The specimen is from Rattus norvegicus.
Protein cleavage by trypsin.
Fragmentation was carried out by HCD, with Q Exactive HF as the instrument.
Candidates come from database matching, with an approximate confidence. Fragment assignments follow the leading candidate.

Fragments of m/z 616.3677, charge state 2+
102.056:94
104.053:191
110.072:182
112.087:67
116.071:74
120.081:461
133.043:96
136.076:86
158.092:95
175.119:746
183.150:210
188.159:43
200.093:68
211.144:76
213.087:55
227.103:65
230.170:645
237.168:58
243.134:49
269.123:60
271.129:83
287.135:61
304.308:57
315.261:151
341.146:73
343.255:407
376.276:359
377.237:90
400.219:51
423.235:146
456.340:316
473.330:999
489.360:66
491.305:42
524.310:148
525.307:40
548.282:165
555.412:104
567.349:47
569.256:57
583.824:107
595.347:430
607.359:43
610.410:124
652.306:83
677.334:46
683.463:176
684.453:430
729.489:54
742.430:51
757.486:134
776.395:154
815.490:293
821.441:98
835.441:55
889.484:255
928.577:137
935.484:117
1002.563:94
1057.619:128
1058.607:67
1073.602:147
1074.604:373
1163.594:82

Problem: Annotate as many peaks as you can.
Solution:
175.119: y1
548.282: y4
677.334: y5
776.395: y6
889.484: y7
343.255: b1
456.340: b2
555.412: b3
684.453: b4
815.490: b5
928.577: b6
1057.619: b7
158.092: y1-NH3
287.135: y2-NH3
400.219: y3-NH3
315.261: a1
607.359: precursor-H2O^2
102.056: E immonium
104.053: M immonium
112.087: R-NH3 immonium
230.170: whole tag

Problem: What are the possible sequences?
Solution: [TMT6plex]-LIVEMLER (confidence 95%) or [TMT6plex]-LLVEMLER (confidence 5%)

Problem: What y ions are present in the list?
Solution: y1, y4, y5, y6 and y7.

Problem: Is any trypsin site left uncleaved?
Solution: Count: 0.